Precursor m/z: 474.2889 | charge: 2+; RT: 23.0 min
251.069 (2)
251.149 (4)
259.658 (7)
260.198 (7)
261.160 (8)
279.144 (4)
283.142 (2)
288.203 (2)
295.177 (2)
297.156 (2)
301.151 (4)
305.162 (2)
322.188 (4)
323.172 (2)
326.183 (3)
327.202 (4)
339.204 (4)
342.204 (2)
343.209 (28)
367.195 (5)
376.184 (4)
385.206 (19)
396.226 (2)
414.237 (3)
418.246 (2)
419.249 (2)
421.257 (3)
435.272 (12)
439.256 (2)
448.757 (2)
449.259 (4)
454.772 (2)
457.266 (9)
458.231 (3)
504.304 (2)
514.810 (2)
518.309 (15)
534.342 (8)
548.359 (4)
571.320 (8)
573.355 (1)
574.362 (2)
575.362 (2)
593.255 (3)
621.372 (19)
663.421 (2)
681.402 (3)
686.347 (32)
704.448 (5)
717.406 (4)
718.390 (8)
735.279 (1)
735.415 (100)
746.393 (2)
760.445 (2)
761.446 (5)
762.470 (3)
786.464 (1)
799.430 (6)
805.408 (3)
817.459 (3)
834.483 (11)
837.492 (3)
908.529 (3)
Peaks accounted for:
y2 +FR: 322.188
y3 +L: 435.272
y4 +V: 534.342
y5 +S: 621.372
y6 +N: 735.415
y7 +V: 834.483
b3 +LVN: 327.202
b4 +S: 414.237
y2-NH3: 305.162
y3-NH3: 418.246
y6-H2O: 717.406
y6-NH3: 718.390
y7-NH3: 817.459
b4-H2O: 396.226
int(VNS-H2O): 283.142
int(VNS): 301.151
Leading candidate: LVNSVLFR (confidence 99%)
PTMs: none; Error: +3.4 ppm; Bond coverage: 6 of 7; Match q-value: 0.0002; Observed mass: 946.563 Da; Order taken from the database: F7-R8
Probably mixed in: FLDLDPAR (2+, m/z 473.75): b2 261.160, y3 343.209, b3 376.184, y5 571.320, y6 686.347, y7 799.430

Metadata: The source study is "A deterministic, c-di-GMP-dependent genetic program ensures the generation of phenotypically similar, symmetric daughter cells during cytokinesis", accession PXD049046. The biological source of the sample is Myxococcus xanthus. Experimental condition: material: cells; treatment: biotin 100 µM and cephalexin 35 µg/ml; time: 4 h; medium: 1% CTT liquid medium; extract: streptavidin enrichment of biotinylated proteins, on-bead tryptic digest. Proteins were proteolysed with trypsin. Fragmentation by HCD; spectra measured on Orbitrap Exploris 480.